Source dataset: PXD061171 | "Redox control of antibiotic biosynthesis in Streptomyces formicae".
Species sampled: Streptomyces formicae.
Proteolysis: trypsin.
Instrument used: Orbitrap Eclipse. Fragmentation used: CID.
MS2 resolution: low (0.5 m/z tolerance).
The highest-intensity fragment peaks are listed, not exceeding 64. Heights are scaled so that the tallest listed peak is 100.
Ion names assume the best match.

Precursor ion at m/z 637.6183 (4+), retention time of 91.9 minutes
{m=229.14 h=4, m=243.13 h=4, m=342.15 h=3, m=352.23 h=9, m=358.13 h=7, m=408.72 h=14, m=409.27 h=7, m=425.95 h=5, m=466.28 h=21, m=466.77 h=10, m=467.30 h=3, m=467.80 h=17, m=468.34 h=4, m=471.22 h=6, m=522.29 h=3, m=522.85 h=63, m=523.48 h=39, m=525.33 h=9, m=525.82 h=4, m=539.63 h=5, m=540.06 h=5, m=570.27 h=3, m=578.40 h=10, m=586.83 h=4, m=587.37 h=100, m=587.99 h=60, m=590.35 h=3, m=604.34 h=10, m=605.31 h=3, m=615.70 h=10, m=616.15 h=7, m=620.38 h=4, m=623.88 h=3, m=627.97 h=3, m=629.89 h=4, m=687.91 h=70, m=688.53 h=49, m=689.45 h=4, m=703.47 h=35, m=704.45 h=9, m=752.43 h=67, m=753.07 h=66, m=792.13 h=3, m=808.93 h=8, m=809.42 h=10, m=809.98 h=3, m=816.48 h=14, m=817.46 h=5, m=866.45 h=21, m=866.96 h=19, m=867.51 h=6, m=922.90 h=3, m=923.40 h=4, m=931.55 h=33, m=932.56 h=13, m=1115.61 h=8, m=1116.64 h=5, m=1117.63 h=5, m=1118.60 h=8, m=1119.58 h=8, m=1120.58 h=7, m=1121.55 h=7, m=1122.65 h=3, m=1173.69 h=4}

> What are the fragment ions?
- 352.23: b4^2
- 408.72: b5^2
- 466.28: b6^2
- 467.80: y5^2
- 522.85: b7^2
- 525.33: y6^2
- 578.40: b8-H2O^2 or y12^3
- 587.37: b8^2
- 604.34: b3
- 605.31: b3+i
- 615.70: y13^3
- 627.97: b9-H2O^2
- 687.91: y9^2
- 703.47: b4
- 704.45: b4+i
- 752.43: y10^2
- 809.42: y11^2
- 816.48: b5
- 817.46: b5+i
- 866.45: y12^2
- 931.55: b6
- 932.56: b6+i
- 1173.69: b8

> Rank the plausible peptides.
1) (tmtpro)-LDAVLDLEVPEDEVVK(tmtpro)R (0.99)